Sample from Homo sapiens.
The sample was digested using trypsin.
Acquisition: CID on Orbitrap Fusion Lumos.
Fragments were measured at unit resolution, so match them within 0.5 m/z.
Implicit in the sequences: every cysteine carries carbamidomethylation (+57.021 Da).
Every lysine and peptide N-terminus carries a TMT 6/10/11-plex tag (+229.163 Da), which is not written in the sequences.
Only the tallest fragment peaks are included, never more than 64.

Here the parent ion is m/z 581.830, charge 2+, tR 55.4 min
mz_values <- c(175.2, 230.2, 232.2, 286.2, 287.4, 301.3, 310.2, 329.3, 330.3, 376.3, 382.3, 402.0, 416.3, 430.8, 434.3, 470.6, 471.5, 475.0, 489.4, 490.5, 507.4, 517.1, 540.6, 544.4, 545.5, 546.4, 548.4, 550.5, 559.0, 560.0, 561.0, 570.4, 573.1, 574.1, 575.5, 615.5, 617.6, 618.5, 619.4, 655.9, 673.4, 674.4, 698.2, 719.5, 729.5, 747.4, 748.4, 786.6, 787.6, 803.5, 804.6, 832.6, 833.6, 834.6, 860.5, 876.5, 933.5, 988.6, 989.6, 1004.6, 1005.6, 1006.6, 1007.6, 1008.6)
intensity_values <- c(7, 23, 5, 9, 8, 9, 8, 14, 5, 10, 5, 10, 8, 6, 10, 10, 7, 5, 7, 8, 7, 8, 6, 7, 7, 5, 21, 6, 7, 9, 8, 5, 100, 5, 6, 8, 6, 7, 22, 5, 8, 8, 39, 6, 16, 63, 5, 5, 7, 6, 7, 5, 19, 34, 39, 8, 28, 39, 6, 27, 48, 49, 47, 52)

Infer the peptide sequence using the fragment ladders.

Converting the precursor at m/z 581.830 (2+) to neutral mass gives 1161.645 Da.

The y series is read from the C-terminus and starts from water plus a proton (19.018):
y1 175.2: +156.2 = R
y? 544.4: +369.2 = residues not identified by this step
y? 615.5: +71.1 = A
y? 729.5: +114.0 = N
y? 876.5: +147.0 = F
End of the y ladder to MH+: 286.2 = G with the terminal +229.16

b ladder, starting at 1.007 for a proton, read from the N-terminus:
b2 434.3: +433.3 = a gap that may be F + G, or G + M(+15.99), after taking off the terminal +229.16 (this step gives no order)
b3 548.4: +114.1 = N
b4 619.4: +71.0 = A
b5 747.4: +128.0 = Q
b6 860.5: +113.1 = L/I
b7 988.6: +128.1 = Q
End of the b ladder to MH+ - H2O: 156.0 = R

Assigned peptide GFNAQLQR, theoretical mass 1161.646 Da. Note that the steps do not separate L from I.

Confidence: 99%
Ion assignments:
- 175.2: y1
- 286.2: y2-17
- 434.3: b2
- 544.4: y4
- 548.4: b3
- 573.1: p-18^2+
- 615.5: y5
- 619.4: b4
- 719.5: a5
- 729.5: y6
- 747.4: b5
- 748.4: b5 isotope
- 832.6: a6
- 860.5: b6
- 876.5: y7
- 988.6: b7
- 989.6: b7 isotope